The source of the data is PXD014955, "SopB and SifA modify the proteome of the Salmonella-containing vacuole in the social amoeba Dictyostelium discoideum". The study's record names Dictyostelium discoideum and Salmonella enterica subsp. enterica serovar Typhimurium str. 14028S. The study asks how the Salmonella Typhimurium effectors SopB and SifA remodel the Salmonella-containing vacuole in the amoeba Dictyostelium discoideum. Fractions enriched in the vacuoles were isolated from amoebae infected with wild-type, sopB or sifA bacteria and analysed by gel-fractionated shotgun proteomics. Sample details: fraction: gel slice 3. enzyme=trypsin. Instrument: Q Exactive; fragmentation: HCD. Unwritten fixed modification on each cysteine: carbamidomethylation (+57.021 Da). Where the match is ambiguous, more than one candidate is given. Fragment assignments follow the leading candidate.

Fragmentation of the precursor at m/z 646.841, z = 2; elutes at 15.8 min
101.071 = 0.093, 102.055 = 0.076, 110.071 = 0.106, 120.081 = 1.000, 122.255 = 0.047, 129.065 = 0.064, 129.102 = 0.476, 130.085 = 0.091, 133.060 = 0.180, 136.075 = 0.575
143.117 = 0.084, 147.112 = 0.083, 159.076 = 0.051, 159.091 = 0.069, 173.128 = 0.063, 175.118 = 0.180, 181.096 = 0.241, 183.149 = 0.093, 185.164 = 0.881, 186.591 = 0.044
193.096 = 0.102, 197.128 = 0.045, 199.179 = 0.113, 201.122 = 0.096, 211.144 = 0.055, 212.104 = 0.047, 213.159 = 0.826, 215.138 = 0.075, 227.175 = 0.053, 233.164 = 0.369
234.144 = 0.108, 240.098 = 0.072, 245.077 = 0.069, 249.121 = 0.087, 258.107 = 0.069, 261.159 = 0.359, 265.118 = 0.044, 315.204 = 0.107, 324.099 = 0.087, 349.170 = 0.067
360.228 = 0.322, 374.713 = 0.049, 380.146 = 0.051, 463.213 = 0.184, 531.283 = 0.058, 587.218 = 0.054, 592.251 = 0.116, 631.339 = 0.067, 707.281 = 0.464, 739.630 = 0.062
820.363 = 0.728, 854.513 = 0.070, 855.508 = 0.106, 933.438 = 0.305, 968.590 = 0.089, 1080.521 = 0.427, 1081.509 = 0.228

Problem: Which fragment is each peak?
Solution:
y1 +K	147.112
y2 +S	234.144
y3 +D	349.170
y4 +N	463.213
y5 +E	592.251
y6 +D	707.281
y7 +I	820.363
y9 +FL	1080.521
b2 +VL	213.159
b3 +F	360.228
y1-H2O	129.102
y1-NH3	130.085
a2	185.164
internal LI-CO	199.179
internal LI	227.175
internal LF-CO	233.164
internal DE	245.077
internal LF	261.159
imm E	102.055
imm F	120.081

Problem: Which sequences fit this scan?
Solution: VLFLIDENDSK
P(correct): 0.99

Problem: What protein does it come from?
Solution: Protein pirA (pirA, Q6UK63, Dictyostelium discoideum), residues 276 to 286.

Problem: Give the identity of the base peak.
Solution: Identity of m/z 120.081: imm F - the immonium ion of phenylalanine.

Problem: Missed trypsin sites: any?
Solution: Missed sites: 0.

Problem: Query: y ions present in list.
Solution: y1, y2, y3, y4, y5, y6, y7 and y9.